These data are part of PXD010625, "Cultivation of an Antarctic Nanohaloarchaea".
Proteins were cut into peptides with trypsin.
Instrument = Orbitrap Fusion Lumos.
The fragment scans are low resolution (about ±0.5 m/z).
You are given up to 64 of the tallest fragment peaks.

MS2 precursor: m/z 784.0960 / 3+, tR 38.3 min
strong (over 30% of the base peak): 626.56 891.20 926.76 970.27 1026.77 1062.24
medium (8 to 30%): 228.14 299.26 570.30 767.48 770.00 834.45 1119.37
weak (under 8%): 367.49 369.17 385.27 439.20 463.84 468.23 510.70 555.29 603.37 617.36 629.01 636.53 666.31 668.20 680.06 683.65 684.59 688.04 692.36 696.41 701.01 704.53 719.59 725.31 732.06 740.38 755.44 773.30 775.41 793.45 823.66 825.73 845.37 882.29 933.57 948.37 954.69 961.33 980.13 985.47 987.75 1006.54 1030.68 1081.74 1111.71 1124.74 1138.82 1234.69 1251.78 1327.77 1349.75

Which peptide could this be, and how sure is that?
LNALSALETADLPDVIQTPGRR (0.99)

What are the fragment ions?
ion	m/z
y18^2+	970.27
y16^2+	891.20
y20^2+	1062.24
y11^2+	626.56
y8 or y17^2+	926.76
y19^2+	1026.77
y15^2+	834.45
y14^2+	770.00
b3	299.26
b2	228.14
b6	570.30
y21^2+	1119.37
y13^2+	719.59
y6-H2O	696.41
y11	1251.78
y10	1138.82
b18^2+	933.57